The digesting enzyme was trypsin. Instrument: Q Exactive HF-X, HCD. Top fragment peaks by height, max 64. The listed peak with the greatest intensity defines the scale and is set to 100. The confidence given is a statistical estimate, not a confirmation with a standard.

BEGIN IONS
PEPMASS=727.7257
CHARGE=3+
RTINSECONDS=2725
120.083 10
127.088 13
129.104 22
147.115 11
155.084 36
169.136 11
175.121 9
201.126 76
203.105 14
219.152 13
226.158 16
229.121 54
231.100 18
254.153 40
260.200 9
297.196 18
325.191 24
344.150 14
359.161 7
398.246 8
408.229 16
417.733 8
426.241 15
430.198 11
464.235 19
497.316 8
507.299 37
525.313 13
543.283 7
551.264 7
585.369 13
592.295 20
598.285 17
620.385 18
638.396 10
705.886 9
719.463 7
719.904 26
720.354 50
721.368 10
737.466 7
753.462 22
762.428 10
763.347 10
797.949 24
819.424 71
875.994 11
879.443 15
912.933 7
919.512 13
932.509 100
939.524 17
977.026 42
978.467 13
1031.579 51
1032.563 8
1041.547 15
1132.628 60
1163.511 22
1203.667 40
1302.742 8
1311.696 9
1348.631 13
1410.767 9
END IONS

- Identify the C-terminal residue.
  Lysine (K).

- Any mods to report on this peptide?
  No, none to report.

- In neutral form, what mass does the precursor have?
  M = (m/z − 1.00728) × 3 = 2180.155 Da.

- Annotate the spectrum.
  147.12 is y1+ +K, 260.20 is y2+ +L, 585.37 is y5+ +PEV, 753.46 is y7+ +PA, 939.52 is y9+ +GE, 1311.70 is y12+ +DEK, 1410.77 is y13+ +V, 705.89 is y13++, 762.43 is y14++ +I, 797.95 is y15++ +A, 875.99 is y17++ +GV, 919.51 is y18++ +S, 977.03 is y19++ +D, 1041.55 is y20++ +E, 229.12 is b2+ +VE, 344.15 is b3+ +D, 129.10 is y1-H2O+, 638.40 is y6-H2O+, 525.31 is y10-H2O++, 201.13 is a2+, 359.16 is DSGV internal, 430.20 is DEKG internal

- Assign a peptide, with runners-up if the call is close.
  * VEDSGVAIVDEKGEPAPEVLK (0.99)

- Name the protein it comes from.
  RNA polymerase sigma factor SigA (rpoD, A0AB35G0F0, Leuconostoc gelidum), residues 112 to 132.

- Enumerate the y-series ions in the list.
  y1, y2, y5, y7, y9, y12, y13, y14, y15, y17, y18, y19 and y20.